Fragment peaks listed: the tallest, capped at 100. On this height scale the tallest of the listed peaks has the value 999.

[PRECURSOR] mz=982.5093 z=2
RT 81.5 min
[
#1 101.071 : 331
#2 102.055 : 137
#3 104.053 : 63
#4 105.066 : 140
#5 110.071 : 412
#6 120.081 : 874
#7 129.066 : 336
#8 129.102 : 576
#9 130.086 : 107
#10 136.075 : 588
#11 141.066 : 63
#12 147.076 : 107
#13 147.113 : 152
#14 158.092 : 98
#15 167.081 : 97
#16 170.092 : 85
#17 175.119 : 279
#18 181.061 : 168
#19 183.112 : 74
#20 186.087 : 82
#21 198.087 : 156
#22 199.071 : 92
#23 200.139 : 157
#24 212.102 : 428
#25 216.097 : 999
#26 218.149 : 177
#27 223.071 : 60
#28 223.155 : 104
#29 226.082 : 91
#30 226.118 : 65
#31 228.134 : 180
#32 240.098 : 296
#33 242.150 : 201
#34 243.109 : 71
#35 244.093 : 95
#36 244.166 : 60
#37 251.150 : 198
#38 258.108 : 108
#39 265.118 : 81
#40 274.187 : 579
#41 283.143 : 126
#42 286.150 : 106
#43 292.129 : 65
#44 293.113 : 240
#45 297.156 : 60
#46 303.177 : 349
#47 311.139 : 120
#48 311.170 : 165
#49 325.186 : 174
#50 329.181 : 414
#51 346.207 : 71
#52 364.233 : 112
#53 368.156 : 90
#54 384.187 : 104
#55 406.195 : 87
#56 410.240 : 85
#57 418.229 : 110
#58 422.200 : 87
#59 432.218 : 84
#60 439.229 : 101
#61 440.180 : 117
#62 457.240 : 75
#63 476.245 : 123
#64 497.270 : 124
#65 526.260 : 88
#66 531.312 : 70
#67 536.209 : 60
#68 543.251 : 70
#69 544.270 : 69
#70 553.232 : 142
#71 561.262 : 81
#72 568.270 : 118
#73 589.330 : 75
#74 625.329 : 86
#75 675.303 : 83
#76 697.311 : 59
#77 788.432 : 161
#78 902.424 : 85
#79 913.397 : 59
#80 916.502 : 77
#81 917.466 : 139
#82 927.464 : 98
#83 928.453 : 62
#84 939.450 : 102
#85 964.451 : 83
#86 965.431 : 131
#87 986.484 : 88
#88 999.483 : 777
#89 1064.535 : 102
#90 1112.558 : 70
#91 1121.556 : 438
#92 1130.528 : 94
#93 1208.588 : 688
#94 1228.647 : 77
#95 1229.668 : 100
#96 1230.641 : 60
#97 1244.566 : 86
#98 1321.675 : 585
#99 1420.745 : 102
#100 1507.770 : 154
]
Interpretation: SQIQSVISGFEAQLSDVR (99%)
Mass error: +1.5 ppm | Bonds covered: 14 of 17 | Protein: Keratin, type I cytoskeletal 19 (Krt19, P19001) | Taxon: Mus musculus | Precursor neutral mass: 1963.004 Da | Peptide ends: one end was not made by the enzyme
Fragment assignments: 101.071 [Q immonium] | 102.055 [E immonium] | 120.081 [F immonium] | 158.092 [y1-NH3] | 175.119 [y1] | 198.087 [b2-H2O] | 199.071 [b2-NH3] | 216.097 [b2] | 274.187 [y2] | 292.129 [int SGF] | 311.170 [b3-H2O] | 329.181 [b3] | 439.229 [b4-H2O] | 457.240 [b4] | 476.245 [y4] | 526.260 [b5-H2O] | 544.270 [b5] | 589.330 [y5] | 625.329 [b6-H2O] | 788.432 [y7] | 917.466 [y8] | 1064.535 [y9] | 1121.556 [y10] | 1208.588 [y11] | 1321.675 [y12] | 1420.745 [y13] | 1507.770 [y14]

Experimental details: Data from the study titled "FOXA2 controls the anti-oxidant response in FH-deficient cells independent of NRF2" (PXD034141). The sample comes from Mus musculus. Conditions of this sample: strain: Fh1fl/fl cell line; material: cells; genotype: wild type (Fh1 floxed); time: 48 hours culture; extract: RIME immunoprecipitation, on-bead tryptic digest. Enzymatic digestion was performed using trypsin. Instrument: Q Exactive HF; fragmentation: HCD.